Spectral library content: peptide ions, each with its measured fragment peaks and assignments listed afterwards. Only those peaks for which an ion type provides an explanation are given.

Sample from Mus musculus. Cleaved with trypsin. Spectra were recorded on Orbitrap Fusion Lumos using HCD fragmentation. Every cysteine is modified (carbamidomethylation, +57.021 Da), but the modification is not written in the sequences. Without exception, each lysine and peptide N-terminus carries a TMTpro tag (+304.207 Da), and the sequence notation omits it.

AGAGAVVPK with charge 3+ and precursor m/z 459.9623
274.691=35 y2++
305.215=6 tag ion
348.258=1 a1
376.253=7 b1
433.274=4 b2
451.321=34 y1
476.317=2 a3
504.312=7 b3
548.375=81 y2
561.333=44 b4
604.376=16 a5
632.371=100 b5
647.443=3 y3
703.445=8 a6
731.440=40 b6
830.508=3 b7
How sure: 99%